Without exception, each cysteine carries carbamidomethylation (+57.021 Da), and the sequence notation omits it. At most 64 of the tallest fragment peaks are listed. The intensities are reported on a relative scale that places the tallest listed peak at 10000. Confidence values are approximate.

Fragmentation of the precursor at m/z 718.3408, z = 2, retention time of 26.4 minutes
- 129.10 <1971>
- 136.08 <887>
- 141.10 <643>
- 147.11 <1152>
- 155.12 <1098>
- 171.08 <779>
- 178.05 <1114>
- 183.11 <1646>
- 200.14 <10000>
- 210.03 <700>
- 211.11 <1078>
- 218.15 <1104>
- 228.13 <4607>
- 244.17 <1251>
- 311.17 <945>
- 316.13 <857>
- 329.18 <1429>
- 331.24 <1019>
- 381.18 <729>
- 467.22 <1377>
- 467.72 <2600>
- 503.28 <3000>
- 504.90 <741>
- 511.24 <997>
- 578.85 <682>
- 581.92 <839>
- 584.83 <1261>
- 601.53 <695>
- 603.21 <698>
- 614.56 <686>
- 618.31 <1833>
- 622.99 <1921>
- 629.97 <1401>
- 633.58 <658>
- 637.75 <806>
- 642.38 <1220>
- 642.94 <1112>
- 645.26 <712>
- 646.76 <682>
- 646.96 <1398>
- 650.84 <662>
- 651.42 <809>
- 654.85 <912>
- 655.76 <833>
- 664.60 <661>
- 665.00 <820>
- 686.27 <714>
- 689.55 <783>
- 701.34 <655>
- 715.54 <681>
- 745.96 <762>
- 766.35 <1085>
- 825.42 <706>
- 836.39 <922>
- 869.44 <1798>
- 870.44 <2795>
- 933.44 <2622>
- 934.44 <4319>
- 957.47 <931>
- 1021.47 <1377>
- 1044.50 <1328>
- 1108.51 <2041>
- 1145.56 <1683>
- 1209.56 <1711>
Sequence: NLTSSPAM[Oxidation]N[Deamidated]GDLAK
Confidence in the match: 99%
Competing matches: none in contention
Formula: C58H98N16O24S
Calculated mass: 1434.6661 Da
Matched intensity: 41%
Bond coverage: 9 of 13
Protein match: 182 kDa tankyrase-1-binding protein (Tnks1bp1, P58871)
Organism: Mus musculus
Precursor neutral mass: 1434.667 Da
Order not shown by the fragments: N1-L2, A7-M8, G10-D11
Peak labels:
y1+	147.11
y2+	218.15
y3+	331.24
y5+	503.28
y6+	618.31
y8+	836.39
y9+	933.44
y9++	467.22
b2+	228.13
b3+	329.18
y1-H2O+	129.10
y7-CH4SO+	701.34
y9-CH4SO+	869.44
b2-NH3+	211.11
b3-H2O+	311.17
a2+	200.14
internal-PAM[Oxidation]	316.13
internal-PAM[Oxidation]N[Deamidated]GD	603.21

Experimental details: In terms of species, the sample is from Mus musculus. Experimental condition: material: keratinocytes; genotype: Cre-inducible TurboID-MAP3K1 transgenic. Proteins were proteolysed with trypsin. MS2 spectra: HCD, acquired on Orbitrap Eclipse.